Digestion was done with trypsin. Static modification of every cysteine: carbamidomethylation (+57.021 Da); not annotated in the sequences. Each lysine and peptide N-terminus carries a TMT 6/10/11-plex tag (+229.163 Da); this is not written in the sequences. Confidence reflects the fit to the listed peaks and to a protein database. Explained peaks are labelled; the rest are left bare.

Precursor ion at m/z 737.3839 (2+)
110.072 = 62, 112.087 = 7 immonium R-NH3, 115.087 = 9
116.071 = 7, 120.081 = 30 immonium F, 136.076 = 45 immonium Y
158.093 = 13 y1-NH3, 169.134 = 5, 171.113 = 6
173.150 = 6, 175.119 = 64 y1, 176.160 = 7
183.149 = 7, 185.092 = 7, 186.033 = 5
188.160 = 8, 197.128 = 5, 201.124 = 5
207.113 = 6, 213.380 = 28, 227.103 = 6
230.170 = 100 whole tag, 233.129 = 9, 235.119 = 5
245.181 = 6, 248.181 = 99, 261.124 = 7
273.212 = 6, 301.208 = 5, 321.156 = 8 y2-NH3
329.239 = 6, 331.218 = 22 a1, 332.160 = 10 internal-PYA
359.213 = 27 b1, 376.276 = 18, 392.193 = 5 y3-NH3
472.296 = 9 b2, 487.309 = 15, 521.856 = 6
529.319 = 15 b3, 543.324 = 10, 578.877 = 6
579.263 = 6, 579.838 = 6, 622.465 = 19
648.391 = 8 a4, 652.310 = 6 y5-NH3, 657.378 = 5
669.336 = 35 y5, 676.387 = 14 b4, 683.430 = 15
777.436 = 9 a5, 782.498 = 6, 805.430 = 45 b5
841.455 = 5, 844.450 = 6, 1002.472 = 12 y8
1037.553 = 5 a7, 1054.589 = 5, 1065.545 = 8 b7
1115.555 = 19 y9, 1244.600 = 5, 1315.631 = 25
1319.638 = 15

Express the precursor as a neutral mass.
Evaluating 2 × (m/z − 1.00728) gives 1472.753 Da.

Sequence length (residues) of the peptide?
It has 10 residues.

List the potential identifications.
1. ELGFEPYAYR | 99%

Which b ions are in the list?
b1, b2, b3, b4, b5 and b7.